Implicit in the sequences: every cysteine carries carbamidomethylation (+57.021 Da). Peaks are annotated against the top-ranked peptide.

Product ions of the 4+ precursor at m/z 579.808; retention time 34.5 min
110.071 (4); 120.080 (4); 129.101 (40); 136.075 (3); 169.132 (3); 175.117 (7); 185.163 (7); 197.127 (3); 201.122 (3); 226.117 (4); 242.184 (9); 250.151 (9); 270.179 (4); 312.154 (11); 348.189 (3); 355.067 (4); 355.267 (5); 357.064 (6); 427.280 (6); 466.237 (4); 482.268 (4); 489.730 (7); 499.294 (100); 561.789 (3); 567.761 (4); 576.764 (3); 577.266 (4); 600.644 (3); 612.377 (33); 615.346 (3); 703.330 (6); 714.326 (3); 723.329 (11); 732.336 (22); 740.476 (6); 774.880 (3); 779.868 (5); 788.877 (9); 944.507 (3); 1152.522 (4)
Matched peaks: y(1) 175.117, y(4) 499.294, y(4)++ 250.151, y(5) 612.377, y(6) 740.476, y(7)++ 427.280, b(9)++ 489.730, b(11) 1152.522, b(11)++ 576.764, b(14)++ 732.336, b(15)++ 788.877, y(4)-NH3 482.268, y(17)-NH3++ 944.507, b(11)-H2O++ 567.761, b(14)-H2O++ 723.329, b(15)-H2O++ 779.868, internal PV-CO 169.132, internal PV 197.127, internal PQ 226.117, internal LK 242.184, internal PVD 312.154, internal LKI 355.267, imm H 110.071, b(11)++ isotope 577.266
Rank 1: (-17.03)-QDGKKDVSHSSPVDLKIPQVR, probability 90%
PTMs: cyclisation to pyroglutamate on the N-terminus; Molecular formula: C100H166N30O33; Monoisotopic mass: 2315.2234 Da; Cleavages seen: 7 of 20; Measured neutral mass: 2315.203 Da; Order not fixed by the main ion series: Q1-H9, P12-D14, P18-V20

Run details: The biological material was derived from Homo sapiens. Digestion of the proteins employed trypsin. Peptides were fragmented with HCD.